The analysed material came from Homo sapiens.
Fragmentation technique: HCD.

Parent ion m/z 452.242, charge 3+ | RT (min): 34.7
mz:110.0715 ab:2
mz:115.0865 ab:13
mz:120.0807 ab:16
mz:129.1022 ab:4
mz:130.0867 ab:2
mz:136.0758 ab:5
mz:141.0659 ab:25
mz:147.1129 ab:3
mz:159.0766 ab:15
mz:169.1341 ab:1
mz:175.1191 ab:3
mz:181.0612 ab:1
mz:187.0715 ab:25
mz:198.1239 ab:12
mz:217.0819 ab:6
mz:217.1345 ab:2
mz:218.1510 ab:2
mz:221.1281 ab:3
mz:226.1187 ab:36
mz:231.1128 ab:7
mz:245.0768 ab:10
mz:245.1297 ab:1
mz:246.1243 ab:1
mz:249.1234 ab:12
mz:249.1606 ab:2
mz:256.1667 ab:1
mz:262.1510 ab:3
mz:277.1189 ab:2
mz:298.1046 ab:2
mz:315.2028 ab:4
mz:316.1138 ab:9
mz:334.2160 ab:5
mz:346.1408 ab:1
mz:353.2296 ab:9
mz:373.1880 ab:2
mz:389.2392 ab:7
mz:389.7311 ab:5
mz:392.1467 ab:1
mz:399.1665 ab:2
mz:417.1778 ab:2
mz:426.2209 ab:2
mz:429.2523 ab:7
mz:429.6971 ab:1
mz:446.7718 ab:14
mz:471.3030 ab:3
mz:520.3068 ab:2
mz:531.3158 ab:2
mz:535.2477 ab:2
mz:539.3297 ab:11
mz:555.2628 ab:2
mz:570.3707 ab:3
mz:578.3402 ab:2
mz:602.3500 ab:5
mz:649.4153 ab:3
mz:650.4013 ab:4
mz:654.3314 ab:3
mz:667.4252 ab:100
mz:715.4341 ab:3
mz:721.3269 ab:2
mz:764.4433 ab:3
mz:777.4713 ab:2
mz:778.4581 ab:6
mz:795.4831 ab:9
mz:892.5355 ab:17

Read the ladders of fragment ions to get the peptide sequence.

Neutral precursor mass: 1353.704 Da, from m/z 452.242 at charge 3+.

We read the y series from the C-terminus, starting from water plus a proton (19.018):
y1 147.1129: +128.0951 = K
y2 218.1510: +71.0381 = A
y3 315.2028: +97.0518 = P
y4 471.3030: +156.1002 = R
y5 570.3707: +99.0677 = V
y6 667.4252: +97.0545 = P
y7 795.4831: +128.0579 = Q
y8 892.5355: +97.0524 = P
Remainder from the last y ion to MH+: 462.18 = a gap, left open

From a start of one proton (1.007), the b ions read from the N-terminal end:
b? 187.0715: +186.0642 = perhaps W, or A + D, or E + G (order unknown)
b? 316.1138: +129.0423 = E

Joining the ladders at b 316.1138 and y 892.5355: 147.07 = F

Partial sequence: <gap 186.0642>EFPQPVRPAK.

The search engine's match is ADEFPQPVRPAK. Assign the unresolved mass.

- AD: calculated 186.064, observed 186.0642
Calculated mass 1353.704 Da; observed 1353.704 Da.

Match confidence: 99%
Assignments:
147.1129	y1 +K
218.1510	y2 +A
315.2028	y3 +P
471.3030	y4 +R
570.3707	y5 +V
667.4252	y6 +P
334.2160	y6(2+)
795.4831	y7 +Q
892.5355	y8 +P
446.7718	y8(2+)
520.3068	y9(2+) +F
187.0715	b2 +AD
316.1138	b3 +E
129.1022	y1-H2O
130.0867	y1-NH3
650.4013	y6-NH3
778.4581	y7-NH3
389.7311	y7-NH3(2+)
298.1046	b3-H2O
159.0766	a2
198.1239	int(PQ-CO)
217.0819	int(DE-CO)
217.1345	int(FP-CO)
226.1187	int(PQ)
245.0768	int(DE)
245.1297	int(FP)
249.1234	int(EF-CO)
277.1189	int(EF)
353.2296	int(PVR)
373.1880	int(FPQ)
392.1467	int(DEF)
578.3402	int(PQPVR)
120.0807	immonium F